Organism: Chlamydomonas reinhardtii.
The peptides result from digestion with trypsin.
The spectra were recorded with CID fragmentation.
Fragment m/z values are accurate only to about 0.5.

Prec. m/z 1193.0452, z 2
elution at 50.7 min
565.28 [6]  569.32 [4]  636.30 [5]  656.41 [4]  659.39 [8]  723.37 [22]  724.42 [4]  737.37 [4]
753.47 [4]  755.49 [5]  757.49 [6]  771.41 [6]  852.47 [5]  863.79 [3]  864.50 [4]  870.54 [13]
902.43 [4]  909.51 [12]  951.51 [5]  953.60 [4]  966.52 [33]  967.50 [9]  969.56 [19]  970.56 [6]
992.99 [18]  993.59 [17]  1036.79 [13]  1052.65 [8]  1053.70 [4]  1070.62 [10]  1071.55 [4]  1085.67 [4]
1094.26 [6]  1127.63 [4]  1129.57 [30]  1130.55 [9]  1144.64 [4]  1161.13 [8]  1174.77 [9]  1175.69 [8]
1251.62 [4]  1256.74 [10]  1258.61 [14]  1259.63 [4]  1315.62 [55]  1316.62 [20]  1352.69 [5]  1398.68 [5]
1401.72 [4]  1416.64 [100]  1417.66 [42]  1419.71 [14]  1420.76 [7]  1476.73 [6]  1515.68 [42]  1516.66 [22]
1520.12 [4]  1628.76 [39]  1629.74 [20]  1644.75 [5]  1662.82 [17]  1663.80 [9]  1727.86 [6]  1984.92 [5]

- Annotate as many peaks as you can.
  565.28 [y4] | 636.30 [y5] | 723.37 [y6] | 909.51 [y7] | 966.52 [y8] | 1129.57 [y9] | 1258.61 [y10] | 1315.62 [y11] | 1416.64 [y12] | 1515.68 [y13] | 1628.76 [y14] | 1727.86 [y15] | 864.50 [y15^2] | 1984.92 [y17] | 992.99 [y17^2] | 1036.79 [y18^2] | 1094.26 [y19^2] | 757.49 [b7] | 870.54 [b8] | 969.56 [b9] | 1070.62 [b10] | 1127.63 [b11] | 1256.74 [b12] | 1419.71 [b13] | 1476.73 [b14] | 1662.82 [b15] | 1398.68 [y12-18] | 852.47 [b8-18] | 951.51 [b9-18] | 1052.65 [b10-18] | 1401.72 [b13-18] | 1644.75 [b15-18] | 724.42 [y6 M+1] | 967.50 [y8 M+1] | 970.56 [b9 M+1] | 1053.70 [b10-18 M+1] | 1071.55 [b10 M+1] | 1130.55 [y9 M+1] | 1259.63 [y10 M+1] | 1316.62 [y11 M+1] | 1417.66 [y12 M+1] | 1420.76 [b13 M+1] | 1516.66 [y13 M+1] | 1629.74 [y14 M+1] | 1663.80 [b15 M+1]

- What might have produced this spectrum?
  1. VVDSPC[Carbamidomethyl]VLVTGEYGWSANM[Oxidation]ER [0.99]

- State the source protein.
  Histidine kinase/HSP90-like ATPase domain-containing protein (CHLRE_09g386750v5, A8J1U1), residues 565 to 585.

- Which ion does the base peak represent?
  m/z 1416.64 is due to y12, that is, the last 12 residues (TGEYGWSANMER), charge 1+.